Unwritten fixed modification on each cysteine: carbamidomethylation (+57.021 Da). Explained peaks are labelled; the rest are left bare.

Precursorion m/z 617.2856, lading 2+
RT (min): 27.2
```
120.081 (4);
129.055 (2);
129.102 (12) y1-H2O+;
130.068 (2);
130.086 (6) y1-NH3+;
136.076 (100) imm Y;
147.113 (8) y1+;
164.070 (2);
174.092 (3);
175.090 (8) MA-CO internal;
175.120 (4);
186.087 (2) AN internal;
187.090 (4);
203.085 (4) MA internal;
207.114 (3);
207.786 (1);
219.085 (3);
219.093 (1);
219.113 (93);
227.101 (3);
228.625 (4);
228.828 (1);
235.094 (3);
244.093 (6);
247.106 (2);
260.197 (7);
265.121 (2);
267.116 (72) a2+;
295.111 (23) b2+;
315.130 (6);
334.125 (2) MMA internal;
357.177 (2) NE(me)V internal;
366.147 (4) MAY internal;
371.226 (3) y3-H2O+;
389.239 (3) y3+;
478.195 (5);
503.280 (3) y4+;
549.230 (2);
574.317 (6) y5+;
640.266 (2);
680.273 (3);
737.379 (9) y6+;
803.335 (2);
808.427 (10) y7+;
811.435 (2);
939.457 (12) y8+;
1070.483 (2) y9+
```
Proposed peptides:
1. YMMAYANE(me)VK, possible, 60%
Observed mass: 1232.557 Da

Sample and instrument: The sample was digested using trypsin. Mass spectrometer Q Exactive HF, fragmentation HCD.